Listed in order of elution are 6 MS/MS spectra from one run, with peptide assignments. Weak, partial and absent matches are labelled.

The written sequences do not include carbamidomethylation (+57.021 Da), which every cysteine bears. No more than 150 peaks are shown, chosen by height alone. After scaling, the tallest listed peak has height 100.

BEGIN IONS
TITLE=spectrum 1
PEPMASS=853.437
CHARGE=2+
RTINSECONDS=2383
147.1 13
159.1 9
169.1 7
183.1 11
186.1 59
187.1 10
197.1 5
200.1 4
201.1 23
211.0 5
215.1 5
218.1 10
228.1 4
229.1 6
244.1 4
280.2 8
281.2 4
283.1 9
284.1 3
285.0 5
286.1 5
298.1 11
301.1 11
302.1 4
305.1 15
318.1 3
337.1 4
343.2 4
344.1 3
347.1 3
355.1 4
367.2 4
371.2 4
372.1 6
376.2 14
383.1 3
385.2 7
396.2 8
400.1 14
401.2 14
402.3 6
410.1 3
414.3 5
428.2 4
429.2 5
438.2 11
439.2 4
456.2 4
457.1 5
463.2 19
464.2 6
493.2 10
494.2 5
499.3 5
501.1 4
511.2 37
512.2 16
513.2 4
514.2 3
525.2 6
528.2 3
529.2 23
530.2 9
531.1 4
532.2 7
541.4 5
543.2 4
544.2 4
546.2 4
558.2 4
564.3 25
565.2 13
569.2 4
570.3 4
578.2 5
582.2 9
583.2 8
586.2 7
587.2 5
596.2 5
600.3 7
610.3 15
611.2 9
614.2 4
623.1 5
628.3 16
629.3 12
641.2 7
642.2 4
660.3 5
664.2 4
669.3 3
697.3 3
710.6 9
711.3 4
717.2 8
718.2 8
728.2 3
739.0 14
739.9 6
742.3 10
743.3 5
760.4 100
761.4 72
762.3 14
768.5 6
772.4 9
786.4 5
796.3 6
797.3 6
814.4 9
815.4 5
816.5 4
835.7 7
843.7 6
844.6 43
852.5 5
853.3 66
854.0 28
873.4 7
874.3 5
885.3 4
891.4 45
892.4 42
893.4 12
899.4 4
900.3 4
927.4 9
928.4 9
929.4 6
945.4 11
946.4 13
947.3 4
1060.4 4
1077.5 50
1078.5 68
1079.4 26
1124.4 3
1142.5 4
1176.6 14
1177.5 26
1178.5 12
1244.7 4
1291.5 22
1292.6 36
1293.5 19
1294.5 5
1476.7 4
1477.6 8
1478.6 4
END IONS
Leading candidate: EVGKDVWMPVTSASAK picked at isotope +1 - secure, 99%
Peak annotations:
| m/z | ion |
|---|---|
| 147.1 | y1 |
| 159.1 | immonium W |
| 200.1 | y2-H2O |
| 201.1 | a2 or y2-NH3 |
| 211.0 | b2-H2O |
| 218.1 | y2 |
| 229.1 | b2 |
| 286.1 | b3 |
| 305.1 | y3 |
| 376.2 | y4 |
| 396.2 | b4-H2O |
| 414.3 | b4 |
| 463.2 | y5 |
| 464.2 | y5 13C |
| 511.2 | b5-H2O |
| 529.2 | b5 |
| 530.2 | b5 13C |
| 564.3 | y6 |
| 600.3 | a6 |
| 610.3 | b6-H2O |
| 628.3 | b6 |
| 710.6 | y13++ |
| 739.0 | y14++ |
| 742.3 | y8-H2O |
| 760.4 | y8 |
| 786.4 | a7 |
| 796.3 | b7-H2O |
| 814.4 | b7 |
| 815.4 | b7 13C |
| 873.4 | y9-H2O |
| 891.4 | y9 |
| 927.4 | b8-H2O |
| 945.4 | b8 |
| 1060.4 | y10-NH3 |
| 1077.5 | y10 |
| 1124.4 | b10-NH3 |
| 1176.6 | y11 |
| 1291.5 | y12 |
| 1476.7 | y14 |

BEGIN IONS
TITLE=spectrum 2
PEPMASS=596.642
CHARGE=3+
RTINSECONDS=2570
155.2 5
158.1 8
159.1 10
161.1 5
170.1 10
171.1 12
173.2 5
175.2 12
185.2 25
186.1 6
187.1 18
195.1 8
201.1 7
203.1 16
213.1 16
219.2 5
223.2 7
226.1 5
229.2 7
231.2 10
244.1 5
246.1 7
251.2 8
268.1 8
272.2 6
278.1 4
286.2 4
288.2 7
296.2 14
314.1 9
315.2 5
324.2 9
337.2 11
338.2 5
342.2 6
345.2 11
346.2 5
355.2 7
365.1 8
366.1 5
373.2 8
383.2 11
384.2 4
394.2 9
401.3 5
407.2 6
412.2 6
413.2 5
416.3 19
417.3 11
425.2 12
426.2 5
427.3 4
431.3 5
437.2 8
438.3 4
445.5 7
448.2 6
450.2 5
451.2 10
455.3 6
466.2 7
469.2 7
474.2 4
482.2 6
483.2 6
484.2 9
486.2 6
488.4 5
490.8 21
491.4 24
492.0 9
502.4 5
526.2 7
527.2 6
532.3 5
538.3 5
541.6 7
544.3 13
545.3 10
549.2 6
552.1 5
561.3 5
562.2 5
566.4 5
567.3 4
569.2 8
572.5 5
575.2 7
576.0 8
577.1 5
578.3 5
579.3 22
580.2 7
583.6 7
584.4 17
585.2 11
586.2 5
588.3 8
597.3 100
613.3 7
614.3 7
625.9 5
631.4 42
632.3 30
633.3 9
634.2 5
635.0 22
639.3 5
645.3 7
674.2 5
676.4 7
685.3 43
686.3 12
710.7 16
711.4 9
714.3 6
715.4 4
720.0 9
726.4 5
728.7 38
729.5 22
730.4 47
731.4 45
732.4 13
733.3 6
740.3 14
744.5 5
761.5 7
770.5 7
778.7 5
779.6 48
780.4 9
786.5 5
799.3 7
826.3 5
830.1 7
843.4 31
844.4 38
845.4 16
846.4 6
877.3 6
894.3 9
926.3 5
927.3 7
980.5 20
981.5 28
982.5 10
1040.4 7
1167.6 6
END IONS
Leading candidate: ETTSTTWHIVSQAVAR picked at isotope +1 - uncertain, 60%; else ETTSTTWHIVSQ[Deamidated]AVAR - outside chance, 10%
A deamidated peptide is hard to tell from a heavier isotope of the unmodified one.
Peak annotations (best match):
| m/z | ion |
|---|---|
| 159.1 | immonium W |
| 175.2 | y1 |
| 203.1 | a2 |
| 246.1 | y2 |
| 345.2 | y3 |
| 416.3 | y4 |
| 490.8 | y9++ |
| 526.2 | y5-H2O |
| 544.3 | y5 |
| 631.4 | y6 |
| 685.3 | y12++ |
| 728.7 | y13++ |
| 730.4 | y7 |
| 843.4 | y8 |
| 980.5 | y9 |

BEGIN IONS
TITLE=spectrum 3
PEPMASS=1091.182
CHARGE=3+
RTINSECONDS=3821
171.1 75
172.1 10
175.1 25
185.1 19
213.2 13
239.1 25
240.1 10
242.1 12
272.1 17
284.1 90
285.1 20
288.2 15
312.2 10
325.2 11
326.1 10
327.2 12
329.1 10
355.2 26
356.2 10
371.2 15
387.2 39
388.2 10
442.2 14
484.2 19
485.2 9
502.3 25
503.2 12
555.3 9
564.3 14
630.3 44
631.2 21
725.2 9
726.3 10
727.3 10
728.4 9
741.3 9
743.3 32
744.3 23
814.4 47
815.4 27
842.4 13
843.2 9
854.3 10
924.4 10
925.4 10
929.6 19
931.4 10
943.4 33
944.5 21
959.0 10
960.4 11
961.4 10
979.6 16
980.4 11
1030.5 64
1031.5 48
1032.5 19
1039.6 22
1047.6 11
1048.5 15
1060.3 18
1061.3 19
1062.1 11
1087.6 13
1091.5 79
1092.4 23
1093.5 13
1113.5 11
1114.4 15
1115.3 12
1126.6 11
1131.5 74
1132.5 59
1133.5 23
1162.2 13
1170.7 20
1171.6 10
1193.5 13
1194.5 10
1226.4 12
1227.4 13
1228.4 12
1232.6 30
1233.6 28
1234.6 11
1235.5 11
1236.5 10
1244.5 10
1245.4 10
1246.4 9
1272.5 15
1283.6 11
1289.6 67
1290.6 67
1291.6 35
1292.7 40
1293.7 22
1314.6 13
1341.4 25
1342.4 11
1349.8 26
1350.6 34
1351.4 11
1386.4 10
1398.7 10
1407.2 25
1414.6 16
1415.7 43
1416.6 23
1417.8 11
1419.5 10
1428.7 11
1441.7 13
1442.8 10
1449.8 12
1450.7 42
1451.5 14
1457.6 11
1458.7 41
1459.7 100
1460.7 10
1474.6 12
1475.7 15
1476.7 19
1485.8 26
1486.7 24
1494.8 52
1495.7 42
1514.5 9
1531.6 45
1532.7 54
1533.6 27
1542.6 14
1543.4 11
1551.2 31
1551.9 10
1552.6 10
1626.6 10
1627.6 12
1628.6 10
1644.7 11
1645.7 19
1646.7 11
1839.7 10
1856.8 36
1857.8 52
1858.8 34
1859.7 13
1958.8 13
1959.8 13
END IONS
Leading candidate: AVLASMDNENMHTPDIGGQ[Deamidated]GTTSEAIQDVIR - uncertain, 45%; else AVLASMDNENMHTPDIGGQGTTSEAIQ[Deamidated]DVIR - outside chance, 25%
The doubt is over which residue is modified.
Peak annotations (best match):
| m/z | ion |
|---|---|
| 171.1 | b2 |
| 175.1 | y1 |
| 284.1 | b3 |
| 288.2 | y2 |
| 355.2 | b4 |
| 387.2 | y3 |
| 388.2 | y3 13C |
| 442.2 | b5 |
| 502.3 | y4 |
| 555.3 | b6-H2O |
| 630.3 | y5 |
| 631.2 | y5 13C |
| 726.3 | y6-NH3 |
| 743.3 | y6 |
| 814.4 | y7 |
| 815.4 | y7 13C |
| 929.6 | y18++ |
| 931.4 | b9 |
| 943.4 | y8 |
| 944.5 | y8 13C |
| 1030.5 | y9 |
| 1031.5 | y9 13C |
| 1048.5 | y20++ |
| 1113.5 | y10-H2O |
| 1131.5 | y10 |
| 1132.5 | y10 13C |
| 1232.6 | y11 |
| 1233.6 | y11 13C |
| 1289.6 | y12 |
| 1290.6 | y12 13C |
| 1292.7 | y24++ |
| 1350.6 | y25++ |
| 1414.6 | b13 |
| 1415.7 | y26++ |
| 1475.7 | y14 |
| 1494.8 | y28++ |
| 1532.7 | y15 |
| 1533.6 | y15 13C |
| 1551.2 | y29++ |
| 1626.6 | b15 |
| 1627.6 | b15 13C |
| 1645.7 | y16 |
| 1646.7 | y16 13C |
| 1857.8 | y18 |
| 1858.8 | y18 13C |

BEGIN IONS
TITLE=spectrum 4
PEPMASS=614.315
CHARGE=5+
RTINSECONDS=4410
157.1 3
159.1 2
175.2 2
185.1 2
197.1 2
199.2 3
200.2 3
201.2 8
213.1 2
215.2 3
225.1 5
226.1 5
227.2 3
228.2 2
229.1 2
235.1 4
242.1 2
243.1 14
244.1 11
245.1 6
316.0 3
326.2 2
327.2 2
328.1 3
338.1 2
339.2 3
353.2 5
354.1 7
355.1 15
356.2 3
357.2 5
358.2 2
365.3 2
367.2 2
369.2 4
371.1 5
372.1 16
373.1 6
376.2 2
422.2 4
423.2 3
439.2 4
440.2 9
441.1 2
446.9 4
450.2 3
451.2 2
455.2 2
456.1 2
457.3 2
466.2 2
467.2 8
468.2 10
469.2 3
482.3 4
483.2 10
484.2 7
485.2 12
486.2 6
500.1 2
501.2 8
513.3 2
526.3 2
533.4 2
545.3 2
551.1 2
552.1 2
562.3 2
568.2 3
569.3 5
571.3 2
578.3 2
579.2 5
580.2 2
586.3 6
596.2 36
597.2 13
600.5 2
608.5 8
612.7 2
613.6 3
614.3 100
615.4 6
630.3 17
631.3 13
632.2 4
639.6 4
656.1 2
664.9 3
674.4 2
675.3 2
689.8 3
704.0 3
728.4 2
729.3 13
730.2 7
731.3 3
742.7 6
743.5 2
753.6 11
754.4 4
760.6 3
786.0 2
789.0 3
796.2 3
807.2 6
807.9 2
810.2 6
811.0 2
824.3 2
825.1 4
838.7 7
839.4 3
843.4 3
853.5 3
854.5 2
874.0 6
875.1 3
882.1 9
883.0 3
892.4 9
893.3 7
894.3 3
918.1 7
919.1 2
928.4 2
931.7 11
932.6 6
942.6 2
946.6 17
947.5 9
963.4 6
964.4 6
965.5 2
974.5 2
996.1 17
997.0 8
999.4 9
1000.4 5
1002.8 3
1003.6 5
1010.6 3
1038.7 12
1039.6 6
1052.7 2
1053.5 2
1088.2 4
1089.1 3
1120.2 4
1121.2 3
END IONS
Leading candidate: VGWARPELRPDVELGADELAYVFNGHR picked at isotope +1 - uncertain, 55%; else VGWARPELRPDVELGADELAYVFN[Deamidated]GHR - outside chance, 30%
Peak annotations (best match):
| m/z | ion |
|---|---|
| 159.1 | immonium W |
| 175.2 | y1 |
| 369.2 | y3 |
| 483.2 | y4 |
| 630.3 | y5 |
| 639.6 | b11++ |
| 729.3 | y6 |
| 730.2 | y6 13C |
| 753.6 | b13++ |
| 810.2 | b14++ |
| 838.7 | b15++ |
| 874.0 | b16++ |
| 892.4 | y7 |
| 931.7 | b17++ |
| 963.4 | y8 |
| 996.1 | b18++ |
| 1088.2 | b20++ |

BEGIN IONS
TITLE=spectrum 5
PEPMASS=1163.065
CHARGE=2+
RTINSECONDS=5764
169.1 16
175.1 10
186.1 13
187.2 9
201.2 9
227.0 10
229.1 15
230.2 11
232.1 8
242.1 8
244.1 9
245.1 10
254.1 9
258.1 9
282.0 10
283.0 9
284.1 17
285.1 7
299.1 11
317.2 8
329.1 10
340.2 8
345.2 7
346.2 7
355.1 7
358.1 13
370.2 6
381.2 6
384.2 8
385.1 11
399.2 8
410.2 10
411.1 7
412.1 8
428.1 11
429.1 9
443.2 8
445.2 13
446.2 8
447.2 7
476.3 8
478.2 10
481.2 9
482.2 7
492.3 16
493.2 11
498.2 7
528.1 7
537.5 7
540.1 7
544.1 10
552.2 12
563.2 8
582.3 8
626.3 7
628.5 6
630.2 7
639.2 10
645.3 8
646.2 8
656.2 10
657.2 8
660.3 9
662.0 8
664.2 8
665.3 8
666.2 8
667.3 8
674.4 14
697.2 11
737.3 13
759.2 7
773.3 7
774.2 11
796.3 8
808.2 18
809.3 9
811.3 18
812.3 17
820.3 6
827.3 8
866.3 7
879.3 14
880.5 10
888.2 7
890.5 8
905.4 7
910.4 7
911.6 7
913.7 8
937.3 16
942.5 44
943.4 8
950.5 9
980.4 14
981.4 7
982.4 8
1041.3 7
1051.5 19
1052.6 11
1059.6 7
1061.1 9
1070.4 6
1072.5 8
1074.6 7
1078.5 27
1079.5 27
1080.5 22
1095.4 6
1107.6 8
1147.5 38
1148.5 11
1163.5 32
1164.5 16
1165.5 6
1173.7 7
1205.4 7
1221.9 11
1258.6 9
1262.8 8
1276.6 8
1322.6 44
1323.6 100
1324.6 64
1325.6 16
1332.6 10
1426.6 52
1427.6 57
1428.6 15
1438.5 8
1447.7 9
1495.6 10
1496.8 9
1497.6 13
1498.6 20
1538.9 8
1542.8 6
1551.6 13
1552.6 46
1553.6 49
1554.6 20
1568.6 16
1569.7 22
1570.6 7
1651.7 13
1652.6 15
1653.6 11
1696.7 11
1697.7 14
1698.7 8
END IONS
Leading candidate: VEESTQVGGDPFPAVFGDFLGR picked at isotope +1 - uncertain, 60%
Peak annotations:
| m/z | ion |
|---|---|
| 175.1 | y1 |
| 201.2 | a2 |
| 229.1 | b2 |
| 232.1 | y2 |
| 340.2 | b3-H2O |
| 345.2 | y3 |
| 358.1 | b3 |
| 445.2 | b4 |
| 492.3 | y4 |
| 528.1 | b5-H2O |
| 656.2 | b6-H2O |
| 662.0 | y12++ |
| 664.2 | y6 |
| 674.4 | b6 |
| 773.3 | b7 |
| 811.3 | y7 |
| 910.4 | y8 |
| 1078.5 | y10 |
| 1322.6 | y12 |
| 1495.6 | b15-H2O |
| 1551.6 | y15 |

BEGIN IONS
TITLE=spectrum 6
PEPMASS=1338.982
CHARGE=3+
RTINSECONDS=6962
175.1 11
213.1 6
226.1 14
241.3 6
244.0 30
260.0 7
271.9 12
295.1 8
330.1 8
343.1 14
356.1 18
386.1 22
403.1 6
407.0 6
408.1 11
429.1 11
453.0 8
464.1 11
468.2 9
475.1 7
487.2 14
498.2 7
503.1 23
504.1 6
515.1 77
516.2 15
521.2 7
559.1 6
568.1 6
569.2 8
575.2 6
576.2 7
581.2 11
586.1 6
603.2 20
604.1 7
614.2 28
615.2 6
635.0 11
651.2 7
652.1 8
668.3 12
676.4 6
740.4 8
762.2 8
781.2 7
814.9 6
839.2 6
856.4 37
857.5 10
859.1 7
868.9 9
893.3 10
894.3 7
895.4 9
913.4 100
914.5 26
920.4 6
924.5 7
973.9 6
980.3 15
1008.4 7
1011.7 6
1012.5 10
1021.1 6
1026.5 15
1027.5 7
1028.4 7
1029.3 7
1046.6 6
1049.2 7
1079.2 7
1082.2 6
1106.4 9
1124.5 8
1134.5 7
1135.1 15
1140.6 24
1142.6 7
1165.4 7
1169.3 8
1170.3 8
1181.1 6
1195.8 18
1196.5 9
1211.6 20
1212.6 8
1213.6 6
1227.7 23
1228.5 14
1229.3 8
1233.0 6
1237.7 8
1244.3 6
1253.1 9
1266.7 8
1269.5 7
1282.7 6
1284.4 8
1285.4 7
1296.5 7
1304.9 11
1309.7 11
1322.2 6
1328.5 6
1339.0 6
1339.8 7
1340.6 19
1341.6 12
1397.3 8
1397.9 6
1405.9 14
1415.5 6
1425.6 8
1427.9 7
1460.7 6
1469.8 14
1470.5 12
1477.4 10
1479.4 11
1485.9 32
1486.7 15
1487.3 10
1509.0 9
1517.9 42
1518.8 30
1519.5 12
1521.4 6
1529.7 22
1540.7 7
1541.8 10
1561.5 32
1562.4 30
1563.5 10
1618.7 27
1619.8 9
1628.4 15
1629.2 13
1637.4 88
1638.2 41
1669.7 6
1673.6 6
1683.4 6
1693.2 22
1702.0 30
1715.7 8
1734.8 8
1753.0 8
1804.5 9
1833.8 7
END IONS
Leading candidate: EEDFMQLSPQELISVISNDSLN[Deamidated]VEKEEAVFEAVM[Oxidation]K - outside chance, 25%; else EEDFMQLSPQELISVISNDSLNVEKEEAVFEAVM[Oxidation]K picked at isotope +1 - outside chance, 20%; else EEDFMQLSPQELISVISN[Deamidated]DSLNVEKEEAVFEAVM[Oxidation]K - outside chance, 10%
Peak annotations (best match):
| m/z | ion |
|---|---|
| 356.1 | b3-H2O |
| 464.1 | y4 |
| 503.1 | b4-H2O |
| 504.1 | b4-H2O 13C |
| 521.2 | b4 |
| 575.2 | y5-H2O |
| 652.1 | b5 |
| 740.4 | y6 |
| 762.2 | b6-H2O |
| 893.3 | b7 |
| 894.3 | b7 13C |
| 980.3 | b8 |
| 1135.1 | y20++ |
| 1253.1 | y33+++ |
| 1405.9 | y25++ |
| 1425.6 | y12 |
| 1469.8 | y26++ |
| 1517.9 | y27++ |
| 1561.5 | y28++ |
| 1618.7 | y29++ |
| 1734.8 | y15-H2O |
| 1753.0 | y15 |

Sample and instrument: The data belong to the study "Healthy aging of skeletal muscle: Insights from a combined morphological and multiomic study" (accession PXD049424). Organism of origin: Homo sapiens. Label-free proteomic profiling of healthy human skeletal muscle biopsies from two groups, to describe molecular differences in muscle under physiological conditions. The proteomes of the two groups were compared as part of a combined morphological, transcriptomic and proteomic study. Cryosections lysed in SDS buffer with sonication, reduced (TCEP), alkylated (IAA), S-Trap trypsin digestion; nano-LC C18 120 min gradient, DIA acquisition on Orbitrap with iRT standards; MaxQuant library-based LFQ. Recorded for this sample: material: skeletal muscle biopsy; clinical group: healthy (no neuromuscular disorder); extract: whole tissue protein lysate, tryptic digest. enzyme=trypsin. The instrument was Orbitrap Fusion Lumos, and the fragmentation method was HCD. Expect fragment mass errors of up to 0.5 m/z.